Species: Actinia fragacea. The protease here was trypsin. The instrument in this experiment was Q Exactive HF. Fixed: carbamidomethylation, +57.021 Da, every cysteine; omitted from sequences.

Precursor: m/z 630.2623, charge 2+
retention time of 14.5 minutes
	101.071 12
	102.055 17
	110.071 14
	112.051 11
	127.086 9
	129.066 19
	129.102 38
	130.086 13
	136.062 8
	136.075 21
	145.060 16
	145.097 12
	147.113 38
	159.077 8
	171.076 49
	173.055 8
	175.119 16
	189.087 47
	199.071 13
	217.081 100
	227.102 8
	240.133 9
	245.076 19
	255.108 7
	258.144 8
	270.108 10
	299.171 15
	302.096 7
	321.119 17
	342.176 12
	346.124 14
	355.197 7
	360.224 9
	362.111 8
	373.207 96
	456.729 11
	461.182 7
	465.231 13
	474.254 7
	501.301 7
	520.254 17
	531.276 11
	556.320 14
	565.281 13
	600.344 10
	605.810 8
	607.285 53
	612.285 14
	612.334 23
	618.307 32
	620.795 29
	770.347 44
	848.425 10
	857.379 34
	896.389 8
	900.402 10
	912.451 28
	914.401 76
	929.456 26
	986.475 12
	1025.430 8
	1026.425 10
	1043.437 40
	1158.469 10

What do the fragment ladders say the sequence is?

Precursor: m/z 630.2623; charge: 2+; neutral mass: 1258.510 Da.

y ladder as read from the C-terminus, with water plus a proton (19.018) as the base:
y1 147.113: +128.095 = K
y3 360.224: +213.111 = tentatively G + R, or N + V, order unknown
y4 520.254: +160.030 = C(+57.02)
y5 607.285: +87.031 = S
y6 770.347: +163.062 = Y
y7 857.379: +87.032 = S
y8 914.401: +57.022 = G
y9 1043.437: +129.036 = E
y10 1158.469: +115.032 = D
Whole peptide (MH+) minus the last y ion: 101.05 = T

b series read N-terminus first; origin at a proton (1.007):
b2 217.081: +216.074 = tentatively D + T, or E + S, order unknown
b3 346.124: +129.043 = E

Partial sequence: TDEGSYSC[gap 213.111]K.

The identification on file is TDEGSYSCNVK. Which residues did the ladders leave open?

- NV: calculated 213.111, observed 213.111
The whole peptide comes to 1258.514 Da, against 1258.510 measured.

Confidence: very strong
Labelled peaks:
| m/z | ion |
|---|---|
| 102.055 | Imm-E |
| 129.102 | y1-H2O |
| 130.086 | y1-NH3 |
| 136.075 | Imm-Y |
| 145.060 | internal GS |
| 147.113 | y1 |
| 189.087 | a2 |
| 199.071 | b2-H2O |
| 217.081 | b2 |
| 245.076 | internal DE |
| 302.096 | internal DEG |
| 346.124 | b3 |
| 360.224 | y3 |
| 362.111 | internal SCN |
| 461.182 | internal SCNV |
| 520.254 | y4 |
| 607.285 | y5 |
| 770.347 | y6 |
| 857.379 | y7 |
| 896.389 | y8-H2O |
| 914.401 | y8 |
| 1025.430 | y9-H2O |
| 1026.425 | y9-NH3 |
| 1043.437 | y9 |
| 1158.469 | y10 |